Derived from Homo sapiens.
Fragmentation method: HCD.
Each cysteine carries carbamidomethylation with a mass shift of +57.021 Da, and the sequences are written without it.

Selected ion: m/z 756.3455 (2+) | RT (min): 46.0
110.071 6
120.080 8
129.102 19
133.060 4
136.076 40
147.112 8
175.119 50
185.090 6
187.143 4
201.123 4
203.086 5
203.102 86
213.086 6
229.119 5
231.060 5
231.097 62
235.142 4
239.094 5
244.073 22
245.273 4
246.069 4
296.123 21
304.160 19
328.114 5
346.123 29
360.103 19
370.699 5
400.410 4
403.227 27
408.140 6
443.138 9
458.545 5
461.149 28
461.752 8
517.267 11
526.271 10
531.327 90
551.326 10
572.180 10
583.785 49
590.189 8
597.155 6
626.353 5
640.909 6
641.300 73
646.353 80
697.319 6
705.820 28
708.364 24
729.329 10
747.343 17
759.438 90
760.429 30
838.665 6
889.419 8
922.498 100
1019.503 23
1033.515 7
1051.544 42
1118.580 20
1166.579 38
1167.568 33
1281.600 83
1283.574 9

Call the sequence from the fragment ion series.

Precursor record: m/z 756.3455 | charge 2+ | neutral mass 1510.676 Da.

y ladder from the C-terminus, baseline water + proton = 19.018:
y1 175.119: +156.101 = R
y2 304.160: +129.041 = E
y3 403.227: +99.067 = V
y4 531.327: +128.100 = K
y5 646.353: +115.026 = D
y6 759.438: +113.085 = L/I
y7 922.498: +163.060 = Y
y8 1051.544: +129.046 = E
y9 1166.579: +115.035 = D
y10 1281.600: +115.021 = D
How far from the last y ion to MH+? 230.08 = tentatively E + T, order unknown

b series, read from the N-terminus, beginning at a proton (1.007):
b2 231.097: +230.090 = tentatively E + T, or M + V, order unknown
b3 346.123: +115.026 = D
b4 461.149: +115.026 = D
b5 590.189: +129.040 = E

Combined: [230.090 Da]DDEYLDKVER. These steps give only the mass of each gap. L is written for L/I.

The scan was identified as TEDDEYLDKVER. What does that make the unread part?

230.090 = TE (calculated 230.090)
Calculated mass 1510.679 Da; observed 1510.676 Da.

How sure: 0.99
Peak identities: 175.119 [y1], 304.160 [y2], 403.227 [y3], 531.327 [y4], 646.353 [y5], 759.438 [y6], 922.498 [y7], 461.752 [y7++], 1051.544 [y8], 526.271 [y8++], 1166.579 [y9], 583.785 [y9++], 1281.600 [y10], 641.300 [y10++], 705.820 [y11++], 231.097 [b2], 346.123 [b3], 461.149 [b4], 590.189 [b5], 1033.515 [y8-H2O], 517.267 [y8-H2O++], 697.319 [y11-NH3++], 213.086 [b2-H2O], 328.114 [b3-H2O], 443.138 [b4-H2O], 572.180 [b5-H2O], 203.102 [a2], 747.343 [p-H2O++], 201.123 [internal LD-CO], 229.119 [internal LD], 231.060 [internal DD], 360.103 [internal EDD], 408.140 [internal DEY], 136.076 [Imm-Y]